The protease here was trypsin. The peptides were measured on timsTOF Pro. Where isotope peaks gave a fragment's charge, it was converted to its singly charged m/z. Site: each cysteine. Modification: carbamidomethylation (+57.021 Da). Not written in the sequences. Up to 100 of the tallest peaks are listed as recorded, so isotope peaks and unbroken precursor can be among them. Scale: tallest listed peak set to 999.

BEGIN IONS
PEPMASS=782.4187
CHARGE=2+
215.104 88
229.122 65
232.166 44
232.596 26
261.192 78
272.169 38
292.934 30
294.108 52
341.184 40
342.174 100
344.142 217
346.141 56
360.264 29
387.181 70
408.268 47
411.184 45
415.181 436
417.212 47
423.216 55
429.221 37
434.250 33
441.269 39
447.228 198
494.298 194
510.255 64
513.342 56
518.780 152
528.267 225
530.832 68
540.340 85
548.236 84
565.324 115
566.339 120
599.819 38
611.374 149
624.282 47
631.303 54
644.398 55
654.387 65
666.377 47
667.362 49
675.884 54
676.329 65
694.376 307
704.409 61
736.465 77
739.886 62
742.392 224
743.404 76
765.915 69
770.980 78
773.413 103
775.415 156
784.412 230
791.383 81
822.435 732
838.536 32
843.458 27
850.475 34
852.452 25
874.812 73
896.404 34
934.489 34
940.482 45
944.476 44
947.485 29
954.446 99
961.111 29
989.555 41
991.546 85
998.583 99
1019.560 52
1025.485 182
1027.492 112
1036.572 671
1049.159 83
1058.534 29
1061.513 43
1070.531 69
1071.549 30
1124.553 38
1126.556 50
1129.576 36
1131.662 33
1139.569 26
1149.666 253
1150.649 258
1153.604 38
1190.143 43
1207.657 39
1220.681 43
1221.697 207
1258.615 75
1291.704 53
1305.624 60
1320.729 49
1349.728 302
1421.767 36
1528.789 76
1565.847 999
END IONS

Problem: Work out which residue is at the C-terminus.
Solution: Residue: lysine (K).

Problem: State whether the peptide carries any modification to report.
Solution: Yes, it bears hydroxyisobutyrylation on K6.

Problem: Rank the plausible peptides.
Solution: DVEALK(hib)QEASFLK
How sure: 0.90
Other possibilities: none

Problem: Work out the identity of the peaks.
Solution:
y_7	822.44
y_8	1036.57
b_4	415.18
y_6	694.38
y_11	1349.73
y_9	1149.67
b_5	528.27
b_6	742.39
b_3	344.14
y_4	494.30
y_8(2+)	518.78
y_5	565.32
precursor-H2O(2+)	773.41
b_2	215.10
b_9	1070.53
b_5-H2O	510.26
y_8-NH3	1019.56
y_11-H2O(2+)	666.38
y_10	1220.68
y_9-H2O	1131.66
b_10-H2O	1139.57
b_7-H2O	852.45

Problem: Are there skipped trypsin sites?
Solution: It has none.

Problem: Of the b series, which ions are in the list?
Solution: b2, b3, b4, b5, b6 and b9.